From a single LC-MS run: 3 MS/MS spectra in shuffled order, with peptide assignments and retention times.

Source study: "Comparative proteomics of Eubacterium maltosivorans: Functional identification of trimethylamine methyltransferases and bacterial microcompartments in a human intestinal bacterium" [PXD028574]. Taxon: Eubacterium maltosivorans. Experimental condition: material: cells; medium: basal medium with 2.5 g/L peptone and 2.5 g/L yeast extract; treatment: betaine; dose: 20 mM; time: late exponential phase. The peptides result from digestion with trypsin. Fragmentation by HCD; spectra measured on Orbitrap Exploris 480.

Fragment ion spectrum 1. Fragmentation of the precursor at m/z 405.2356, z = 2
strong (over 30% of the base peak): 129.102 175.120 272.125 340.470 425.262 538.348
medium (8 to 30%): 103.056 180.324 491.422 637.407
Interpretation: GDVLLHR (high, 98%)
What each peak is: 175.120 = y1, 425.262 = y3, 538.348 = y4, 272.125 = b3
Elution time: 8.6 minutes

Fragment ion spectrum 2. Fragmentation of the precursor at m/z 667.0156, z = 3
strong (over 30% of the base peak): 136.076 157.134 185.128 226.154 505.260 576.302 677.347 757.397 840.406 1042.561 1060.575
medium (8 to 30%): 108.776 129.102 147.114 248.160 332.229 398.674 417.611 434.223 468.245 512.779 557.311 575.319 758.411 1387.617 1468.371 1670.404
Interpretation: ALETAPKTFTVYTAAGETK (high, 99%)
What each peak is: 147.114 = y1, 248.160 = y2, 434.223 = y4, 505.260 = y5, 576.302 = y6, 677.347 = y7, 840.406 = y8, 757.397 = y14^2+, 185.128 = b2, 1060.575 = b10, 129.102 = y1-18, 468.245 = b5-18, 1042.561 = b10-18, 157.134 = a2, 226.154 = int PK, 575.319 = int PKTFT, 136.076 = imm. Y
Elution time: 22.8 minutes

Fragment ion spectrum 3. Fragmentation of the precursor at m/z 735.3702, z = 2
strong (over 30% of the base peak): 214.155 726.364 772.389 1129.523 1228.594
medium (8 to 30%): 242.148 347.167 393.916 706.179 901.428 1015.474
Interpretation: QIVNNEPTNLGDR (high, 99%)
What each peak is: 347.167 = y3, 772.389 = y7, 901.428 = y8, 1015.474 = y9, 1129.523 = y10, 1228.594 = y11, 242.148 = b2, 214.155 = a2, 726.364 = parent-18^2+
Elution time: 12.6 minutes